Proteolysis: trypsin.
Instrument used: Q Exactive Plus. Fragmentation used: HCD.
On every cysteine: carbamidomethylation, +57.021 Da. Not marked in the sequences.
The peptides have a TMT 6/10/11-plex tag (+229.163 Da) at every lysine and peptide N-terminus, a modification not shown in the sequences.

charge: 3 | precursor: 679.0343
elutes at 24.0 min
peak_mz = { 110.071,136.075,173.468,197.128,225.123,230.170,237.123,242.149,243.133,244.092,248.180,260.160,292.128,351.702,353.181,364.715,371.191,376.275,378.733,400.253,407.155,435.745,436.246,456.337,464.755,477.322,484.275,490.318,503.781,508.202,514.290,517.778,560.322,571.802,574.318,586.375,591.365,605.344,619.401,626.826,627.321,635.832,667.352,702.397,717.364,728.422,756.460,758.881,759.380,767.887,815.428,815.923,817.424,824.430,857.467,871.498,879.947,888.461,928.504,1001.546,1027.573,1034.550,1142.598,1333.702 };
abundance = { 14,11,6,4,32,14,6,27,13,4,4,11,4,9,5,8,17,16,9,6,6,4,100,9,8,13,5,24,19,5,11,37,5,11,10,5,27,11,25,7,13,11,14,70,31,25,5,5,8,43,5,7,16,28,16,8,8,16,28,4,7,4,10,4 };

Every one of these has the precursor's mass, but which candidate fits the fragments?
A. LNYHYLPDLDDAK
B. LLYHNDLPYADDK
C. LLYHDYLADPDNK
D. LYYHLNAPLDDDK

Answer: C
Totals of matched b and y ions: 1 for A, 5 for B, 18 for C and 1 for D.

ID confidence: 99%
Annotated peaks: 376.275: y1; 490.318: y2; 605.344: y3; 702.397: y4; 351.702: y4²⁺; 817.424: y5; 888.461: y6; 1001.546: y7; 456.337: b2; 619.401: b3; 756.460: b4; 378.733: b4²⁺; 436.246: b5²⁺; 1034.550: b6; 517.778: b6²⁺; 574.318: b7²⁺; 1333.702: b9; 667.352: b9²⁺; 110.071: immonium H; 136.075: immonium Y; 230.170: tag ion